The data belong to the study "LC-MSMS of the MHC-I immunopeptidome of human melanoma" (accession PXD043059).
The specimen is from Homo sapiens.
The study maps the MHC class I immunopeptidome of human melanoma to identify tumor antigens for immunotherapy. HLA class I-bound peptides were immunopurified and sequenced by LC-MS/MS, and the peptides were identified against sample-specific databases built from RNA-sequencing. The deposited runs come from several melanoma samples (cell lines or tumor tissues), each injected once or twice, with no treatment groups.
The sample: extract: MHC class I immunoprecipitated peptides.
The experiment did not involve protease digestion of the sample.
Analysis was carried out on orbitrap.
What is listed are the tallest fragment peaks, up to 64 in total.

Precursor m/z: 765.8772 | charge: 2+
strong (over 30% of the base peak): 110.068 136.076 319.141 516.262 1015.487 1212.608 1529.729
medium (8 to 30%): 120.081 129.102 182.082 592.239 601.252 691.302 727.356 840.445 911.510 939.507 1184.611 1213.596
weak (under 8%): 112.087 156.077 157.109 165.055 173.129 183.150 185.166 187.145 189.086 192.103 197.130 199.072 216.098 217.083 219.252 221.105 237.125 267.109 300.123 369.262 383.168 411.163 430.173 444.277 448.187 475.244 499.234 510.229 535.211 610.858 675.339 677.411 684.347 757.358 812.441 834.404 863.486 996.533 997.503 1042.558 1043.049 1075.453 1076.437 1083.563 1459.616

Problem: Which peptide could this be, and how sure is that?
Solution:
- RIMDPNIVGSEHY, probability 0.99

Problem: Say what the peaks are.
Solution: imm. R-NH3 112.087, imm. Y 136.076, y1 182.082, internal-SE-CO 189.086, internal-SE-H2O 199.072, internal-SE 217.083, internal-EH 267.109, y2 319.141, internal-GSEH 411.163, y3-H2O 430.173, y3 448.187, b4-NH3 499.234, b4 516.262, y4 535.211, y5 592.239, b12++ 675.339, y6 691.302, b6 727.356, precursor-NH3++ 757.358, b7 840.445, a8 911.510, b8 939.507, b9 996.533, y9 1015.487, b10 1083.563, a11 1184.611, b11 1212.608

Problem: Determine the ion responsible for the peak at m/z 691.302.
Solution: The peak at m/z 691.302 comes from y6, that is, the last 6 residues (VGSEHY), charge 1+.

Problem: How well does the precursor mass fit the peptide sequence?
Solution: Error in ppm: +6.6 (calculated m/z 765.8721).

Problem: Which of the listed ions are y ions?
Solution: y1, y2, y3, y4, y5, y6 and y9.

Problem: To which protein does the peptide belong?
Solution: ATP synthase F(1) complex subunit beta, mitochondrial (ATP5F1B, P06576), residues 406 to 418.